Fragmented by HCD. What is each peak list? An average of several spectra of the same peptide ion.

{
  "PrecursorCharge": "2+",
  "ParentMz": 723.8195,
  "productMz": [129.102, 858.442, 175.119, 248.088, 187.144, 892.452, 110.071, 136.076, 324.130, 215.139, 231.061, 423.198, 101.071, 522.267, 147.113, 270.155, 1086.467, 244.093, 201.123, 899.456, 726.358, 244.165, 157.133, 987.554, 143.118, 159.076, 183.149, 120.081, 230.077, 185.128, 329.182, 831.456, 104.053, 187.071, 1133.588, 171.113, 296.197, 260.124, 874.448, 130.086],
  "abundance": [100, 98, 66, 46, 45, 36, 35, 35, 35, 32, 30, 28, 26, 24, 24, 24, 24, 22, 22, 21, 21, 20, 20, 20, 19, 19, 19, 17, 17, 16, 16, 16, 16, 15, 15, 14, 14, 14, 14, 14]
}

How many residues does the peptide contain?
14 residues.

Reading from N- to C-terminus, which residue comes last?
That is aspartate (D).

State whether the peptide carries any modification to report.
The answer is no.

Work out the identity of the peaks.
Imm-M 104.053 | Imm-H 110.071 | Imm-F 120.081 | a2 159.076 | b2 187.071 | y2-H2O 230.077 | y2-NH3 231.061 | y2 248.088 | b3 324.130 | b4 423.198 | b5 522.267 | b7 726.358 | b11 1086.467

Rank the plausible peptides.
EGHVVGFMGDGIND, probability 98%

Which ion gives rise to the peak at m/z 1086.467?
It is b11 at m/z 1086.467: the first 11 residues (EGHVVGFMGDG), charge 1+.